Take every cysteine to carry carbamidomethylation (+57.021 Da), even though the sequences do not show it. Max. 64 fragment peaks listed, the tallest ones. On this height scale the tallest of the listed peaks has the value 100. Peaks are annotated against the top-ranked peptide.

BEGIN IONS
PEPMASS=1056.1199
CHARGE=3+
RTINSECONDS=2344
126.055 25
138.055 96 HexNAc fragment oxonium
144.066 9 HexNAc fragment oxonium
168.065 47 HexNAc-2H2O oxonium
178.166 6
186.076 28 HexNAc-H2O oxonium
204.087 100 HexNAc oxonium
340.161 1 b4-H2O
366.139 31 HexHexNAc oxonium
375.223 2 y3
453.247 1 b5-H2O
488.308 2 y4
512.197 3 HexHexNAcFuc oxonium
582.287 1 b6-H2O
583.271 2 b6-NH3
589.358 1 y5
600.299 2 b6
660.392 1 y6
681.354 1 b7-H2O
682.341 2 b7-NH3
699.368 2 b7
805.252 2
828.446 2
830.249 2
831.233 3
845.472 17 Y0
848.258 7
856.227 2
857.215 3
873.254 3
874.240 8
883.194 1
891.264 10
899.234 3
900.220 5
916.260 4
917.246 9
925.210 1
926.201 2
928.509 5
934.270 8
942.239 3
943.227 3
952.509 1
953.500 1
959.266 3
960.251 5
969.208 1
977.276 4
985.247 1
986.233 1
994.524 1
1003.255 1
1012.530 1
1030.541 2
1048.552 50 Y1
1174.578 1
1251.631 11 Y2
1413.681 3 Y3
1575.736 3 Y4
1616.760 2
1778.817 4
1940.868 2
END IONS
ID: ANATIEVK, glycosylated (about 2321 Da of glycan, composition uncertain) (probable, 90%)

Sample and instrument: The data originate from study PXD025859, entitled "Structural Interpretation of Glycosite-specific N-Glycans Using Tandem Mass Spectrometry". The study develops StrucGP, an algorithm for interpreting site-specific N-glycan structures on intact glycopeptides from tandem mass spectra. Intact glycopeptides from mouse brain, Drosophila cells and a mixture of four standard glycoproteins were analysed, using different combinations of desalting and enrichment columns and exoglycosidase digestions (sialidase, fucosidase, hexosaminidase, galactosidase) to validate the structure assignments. Experimental condition: organism: Mus musculus; material: brain; treatment: untreated; extract: C18 desalting, MAX then HILIC glycopeptide enrichment. Digestion: trypsin. Data were collected with HCD fragmentation on Orbitrap Fusion Lumos.